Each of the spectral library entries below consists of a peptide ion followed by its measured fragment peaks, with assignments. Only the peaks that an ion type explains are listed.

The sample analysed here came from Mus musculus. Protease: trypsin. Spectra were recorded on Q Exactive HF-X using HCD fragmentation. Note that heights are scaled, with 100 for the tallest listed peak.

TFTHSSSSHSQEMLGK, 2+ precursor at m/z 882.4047
mz=129.1023 ab=21 ion=y1-H2O
mz=130.0851 ab=7 ion=y1-NH3
mz=147.1127 ab=15 ion=y1
mz=186.1239 ab=15 ion=y2-H2O
mz=204.1344 ab=72 ion=y2
mz=216.0979 ab=47 ion=internal SQ
mz=221.1281 ab=47 ion=a2
mz=249.1233 ab=30 ion=b2
mz=317.2180 ab=60 ion=y3
mz=345.1404 ab=44 ion=internal SQE
mz=448.2585 ab=36 ion=y4
mz=487.2260 ab=38 ion=b4
mz=649.7734 ab=19 ion=b12-H2O^2+
mz=658.7786 ab=100 ion=b12^2+
mz=707.8219 ab=52 ion=y13^2+
mz=724.2983 ab=62 ion=b13^2+
mz=758.3466 ab=62 ion=y14^2+
mz=929.4455 ab=18 ion=y8
mz=954.3967 ab=9 ion=b9-H2O
mz=972.4149 ab=13 ion=b9
mz=1016.4765 ab=17 ion=y9
mz=1103.5104 ab=22 ion=y10
mz=1187.5033 ab=10 ion=b11
mz=1190.5454 ab=39 ion=y11
mz=1259.5568 ab=10 ion=y12-H2O
mz=1277.5785 ab=68 ion=y12
mz=1316.5497 ab=18 ion=b12
mz=1414.6320 ab=16 ion=y13
mz=1447.5991 ab=17 ion=b13
mz=1515.6897 ab=9 ion=y14
Match confidence: firm

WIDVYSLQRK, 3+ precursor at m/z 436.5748
mz=136.0756 ab=100 ion=imm(Y)
mz=159.0916 ab=72 ion=imm(W)
mz=187.1079 ab=42 ion=internal DV-CO
mz=201.1236 ab=12 ion=internal SL
mz=215.1029 ab=12 ion=internal DV
mz=229.1180 ab=19 ion=internal ID
mz=272.1753 ab=37 ion=a2
mz=303.2145 ab=6 ion=y2
mz=316.1974 ab=9 ion=y5^2+
mz=328.1869 ab=7 ion=internal IDV
mz=397.7289 ab=24 ion=y6^2+
mz=431.2748 ab=22 ion=y3
mz=447.2634 ab=11 ion=y7^2+
mz=485.2835 ab=8 ion=internal SLQR
mz=504.7774 ab=18 ion=y8^2+
mz=544.3566 ab=22 ion=y4
mz=561.3189 ab=12 ion=y9^2+
mz=613.3750 ab=4 ion=y5-H2O
mz=614.3667 ab=6 ion=y5-NH3
mz=631.3880 ab=59 ion=y5
mz=794.4503 ab=38 ion=y6
mz=893.5175 ab=7 ion=y7
mz=1008.5465 ab=8 ion=y8
Match confidence: firm

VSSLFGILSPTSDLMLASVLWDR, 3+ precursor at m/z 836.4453
mz=173.1290 ab=5 ion=internal SL-CO
mz=175.1196 ab=37 ion=y1
mz=185.1289 ab=5 ion=internal LA
mz=187.1080 ab=6 ion=b2
mz=199.1084 ab=5 ion=internal PT
mz=201.1236 ab=9 ion=internal SL
mz=256.1291 ab=13 ion=b3-H2O
mz=290.1470 ab=14 ion=y2
mz=318.1822 ab=5 ion=internal LFG
mz=369.2162 ab=7 ion=b4-H2O
mz=401.1676 ab=21 ion=internal PTSD
mz=476.2260 ab=43 ion=y3
mz=514.2482 ab=8 ion=internal PTSDL
mz=589.3104 ab=52 ion=y4
mz=686.3868 ab=11 ion=b7-H2O
mz=688.3797 ab=27 ion=y5
mz=704.4027 ab=17 ion=b7
mz=775.4113 ab=80 ion=y6
mz=817.4853 ab=14 ion=b8
mz=846.4479 ab=100 ion=y7
mz=959.5324 ab=61 ion=y8
mz=1090.5763 ab=36 ion=y9
mz=1203.6598 ab=6 ion=y10
mz=1204.6443 ab=5 ion=y22^2+
mz=1304.6758 ab=18 ion=b13
mz=1318.6794 ab=4 ion=y11
mz=1548.7837 ab=4 ion=b15
mz=1603.8271 ab=7 ion=y14
Match confidence: firm

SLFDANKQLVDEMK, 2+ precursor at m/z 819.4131
mz=120.0811 ab=63 ion=imm(F)
mz=129.1025 ab=63 ion=y1-H2O
mz=130.0864 ab=26 ion=y1-NH3
mz=147.1129 ab=50 ion=y1
mz=173.1287 ab=100 ion=a2
mz=201.1237 ab=61 ion=b2
mz=243.1435 ab=9 ion=internal NK
mz=263.1037 ab=12 ion=internal FD
mz=278.1534 ab=46 ion=y2
mz=334.1385 ab=5 ion=internal FDA
mz=348.1943 ab=8 ion=b3
mz=389.1864 ab=20 ion=y3-H2O
mz=407.1966 ab=15 ion=y3
mz=448.1827 ab=3 ion=internal FDAN
mz=463.2202 ab=12 ion=b4
mz=522.2227 ab=36 ion=y4
mz=534.2578 ab=7 ion=b5
mz=588.3109 ab=10 ion=y10^2+
mz=621.2874 ab=21 ion=y5
mz=645.8215 ab=9 ion=y11^2+
mz=648.2965 ab=4 ion=b6
mz=719.3552 ab=29 ion=y12^2+
mz=734.3752 ab=17 ion=y6
mz=776.4017 ab=21 ion=b7
mz=810.9005 ab=14 ion=precursor-NH3^2+
mz=862.4312 ab=16 ion=y7
mz=904.4510 ab=12 ion=b8
mz=990.5306 ab=12 ion=y8
mz=1017.5411 ab=10 ion=b9
mz=1104.5742 ab=17 ion=y9
mz=1175.6125 ab=10 ion=y10
mz=1231.6342 ab=10 ion=b11
mz=1290.6310 ab=14 ion=y11
mz=1420.6844 ab=3 ion=y12-NH3
mz=1437.7098 ab=12 ion=y12
Match confidence: firm